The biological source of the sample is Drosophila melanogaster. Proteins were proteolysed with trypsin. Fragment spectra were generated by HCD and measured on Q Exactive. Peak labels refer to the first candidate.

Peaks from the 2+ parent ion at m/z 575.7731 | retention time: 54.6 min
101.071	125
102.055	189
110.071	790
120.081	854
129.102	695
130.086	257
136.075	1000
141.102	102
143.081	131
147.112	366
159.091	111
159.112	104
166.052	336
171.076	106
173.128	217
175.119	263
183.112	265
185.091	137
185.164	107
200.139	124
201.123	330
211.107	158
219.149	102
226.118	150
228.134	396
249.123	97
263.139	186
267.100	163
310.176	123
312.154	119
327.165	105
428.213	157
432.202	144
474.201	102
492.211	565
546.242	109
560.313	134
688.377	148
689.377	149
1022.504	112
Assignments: {"y1-64": 102.055, "immonium H": 110.071, "immonium F": 120.081, "y1": 166.052, "a2": 200.139, "b2-17": 211.107, "PGA internal": 226.118, "b2": 228.134, "y2": 267.100, "PGAT internal": 327.165, "y5-64": 428.213, "FFH internal": 432.202, "y5-18": 474.201, "y5": 492.211}
Sequence: INFFHPGATM(ox)
Confidence: 55%
Lower-ranked matches: none of these (prob. 45%)
Precursor neutral mass: 1149.532 Da